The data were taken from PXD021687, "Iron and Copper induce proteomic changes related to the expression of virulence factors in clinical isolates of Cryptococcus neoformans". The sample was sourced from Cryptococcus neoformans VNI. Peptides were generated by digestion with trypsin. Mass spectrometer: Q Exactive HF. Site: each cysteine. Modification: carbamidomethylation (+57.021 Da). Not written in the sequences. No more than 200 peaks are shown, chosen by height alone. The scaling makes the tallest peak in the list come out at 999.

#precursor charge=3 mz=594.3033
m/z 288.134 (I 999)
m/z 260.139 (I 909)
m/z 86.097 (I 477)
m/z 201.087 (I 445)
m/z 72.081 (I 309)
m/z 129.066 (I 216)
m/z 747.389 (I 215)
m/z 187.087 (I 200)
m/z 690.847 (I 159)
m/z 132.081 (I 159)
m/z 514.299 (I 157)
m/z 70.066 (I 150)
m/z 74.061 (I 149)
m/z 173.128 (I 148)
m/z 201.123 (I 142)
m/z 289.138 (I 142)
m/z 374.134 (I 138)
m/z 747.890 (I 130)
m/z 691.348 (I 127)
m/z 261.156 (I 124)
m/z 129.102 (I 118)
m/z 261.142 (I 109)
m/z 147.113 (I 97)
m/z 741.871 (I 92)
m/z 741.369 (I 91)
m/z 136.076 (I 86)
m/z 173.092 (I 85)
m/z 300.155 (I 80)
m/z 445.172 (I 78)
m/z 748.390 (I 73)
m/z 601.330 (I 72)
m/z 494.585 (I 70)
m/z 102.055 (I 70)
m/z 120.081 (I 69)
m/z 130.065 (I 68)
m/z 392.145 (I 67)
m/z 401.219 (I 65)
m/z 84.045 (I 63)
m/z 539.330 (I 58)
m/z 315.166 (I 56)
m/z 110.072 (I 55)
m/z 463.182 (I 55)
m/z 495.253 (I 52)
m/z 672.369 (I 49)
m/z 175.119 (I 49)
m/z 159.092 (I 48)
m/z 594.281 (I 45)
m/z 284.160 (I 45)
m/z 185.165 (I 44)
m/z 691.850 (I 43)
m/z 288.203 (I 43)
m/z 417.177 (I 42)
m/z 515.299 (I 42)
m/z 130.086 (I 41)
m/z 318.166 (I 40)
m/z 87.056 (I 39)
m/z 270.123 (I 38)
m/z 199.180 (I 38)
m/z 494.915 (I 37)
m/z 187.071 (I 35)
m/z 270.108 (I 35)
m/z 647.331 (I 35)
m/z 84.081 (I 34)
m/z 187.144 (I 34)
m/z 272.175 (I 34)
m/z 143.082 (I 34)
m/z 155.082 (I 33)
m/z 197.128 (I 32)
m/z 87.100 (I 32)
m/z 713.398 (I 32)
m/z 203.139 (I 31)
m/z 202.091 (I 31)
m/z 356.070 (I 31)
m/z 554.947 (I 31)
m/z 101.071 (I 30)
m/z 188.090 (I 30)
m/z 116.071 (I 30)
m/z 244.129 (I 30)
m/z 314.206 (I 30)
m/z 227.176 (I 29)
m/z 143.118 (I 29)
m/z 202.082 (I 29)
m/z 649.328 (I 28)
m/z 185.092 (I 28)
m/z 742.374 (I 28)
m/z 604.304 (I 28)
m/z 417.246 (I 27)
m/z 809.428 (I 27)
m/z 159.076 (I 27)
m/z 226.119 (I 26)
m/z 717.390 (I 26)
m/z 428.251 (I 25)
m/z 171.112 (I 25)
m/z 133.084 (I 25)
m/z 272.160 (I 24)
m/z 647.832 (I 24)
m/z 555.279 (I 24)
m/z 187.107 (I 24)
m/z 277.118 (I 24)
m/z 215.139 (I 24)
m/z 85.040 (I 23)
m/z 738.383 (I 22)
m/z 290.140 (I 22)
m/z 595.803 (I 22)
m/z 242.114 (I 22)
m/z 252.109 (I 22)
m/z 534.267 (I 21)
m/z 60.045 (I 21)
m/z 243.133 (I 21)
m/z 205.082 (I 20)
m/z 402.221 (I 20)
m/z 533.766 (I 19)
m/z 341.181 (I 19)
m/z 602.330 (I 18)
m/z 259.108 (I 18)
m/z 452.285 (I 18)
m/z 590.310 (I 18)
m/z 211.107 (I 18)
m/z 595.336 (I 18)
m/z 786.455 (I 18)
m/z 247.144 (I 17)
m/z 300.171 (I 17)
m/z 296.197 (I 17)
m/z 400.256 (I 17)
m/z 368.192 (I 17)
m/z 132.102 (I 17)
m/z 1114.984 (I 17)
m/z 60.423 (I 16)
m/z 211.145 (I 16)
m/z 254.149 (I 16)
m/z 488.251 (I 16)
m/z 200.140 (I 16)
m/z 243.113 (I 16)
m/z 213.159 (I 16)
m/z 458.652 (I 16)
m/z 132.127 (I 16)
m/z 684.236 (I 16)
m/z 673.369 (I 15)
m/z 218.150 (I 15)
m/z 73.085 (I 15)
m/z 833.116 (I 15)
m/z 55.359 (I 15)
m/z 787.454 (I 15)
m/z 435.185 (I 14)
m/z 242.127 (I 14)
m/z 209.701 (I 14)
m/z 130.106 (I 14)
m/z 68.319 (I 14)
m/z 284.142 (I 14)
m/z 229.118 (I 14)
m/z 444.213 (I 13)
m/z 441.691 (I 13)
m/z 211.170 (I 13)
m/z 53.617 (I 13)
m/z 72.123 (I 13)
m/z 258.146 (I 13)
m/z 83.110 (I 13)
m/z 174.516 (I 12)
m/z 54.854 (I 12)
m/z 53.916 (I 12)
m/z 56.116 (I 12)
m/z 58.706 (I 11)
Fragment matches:
60.05 immonium S
70.07 immonium P
72.08 immonium V
73.09 immonium V M+1
74.06 y1++
84.05 immonium E-H2O
84.08 immonium K-NH3
86.10 immonium L/I
87.06 immonium N
87.10 immonium L/I M+1
101.07 immonium Q
102.06 immonium E
110.07 immonium H
129.10 y1-H2O
130.09 y1-NH3
130.11 y1-H2O M+1
147.11 y1
155.08 PG internal
159.08 AS internal
159.09 immonium W
173.13 LS-CO internal
185.09 SP internal
201.12 LS internal
202.08 SN internal
215.14 IE-CO internal
242.11 SPG internal
243.13 IE internal
244.13 y2-NH3
254.15 PGV internal
260.14 a2
261.14 a2 M+1
261.16 y2
270.12 b2-H2O
272.18 WL-CO internal
288.13 b2
289.14 b2 M+1
290.14 b2 M+2
300.17 WL internal
315.17 LSN internal
341.18 SPGV internal
368.19 PGVN internal
401.22 b3
402.22 b3 M+1
417.25 y4
428.25 LSNI internal
444.21 SNIE internal
488.25 b4
514.30 y5
515.30 y5 M+1
533.77 y10++
534.27 y10++ M+1
590.31 y11++
601.33 y6
602.33 y6 M+1
647.33 y12++
647.83 y12++ M+1
672.37 y7
673.37 y7 M+1
690.85 y13++
691.35 y13++ M+1
691.85 y13++ M+2
738.38 y14-H2O++
747.39 y14++
747.89 y14++ M+1
748.39 y14++ M+2
809.43 y8
Call: TWLSNIEQHASPGVNK
Estimated probability: 99%
PTMs: none
Calculated monoisotopic mass: 1779.8904 Da
Precursor error: -1.3 ppm
Intensity explained: 61%
Bonds covered: 12 of 15
From protein: GTP-binding protein ypt2 (CNAG_02817, J9VKC4)
Species: Cryptococcus neoformans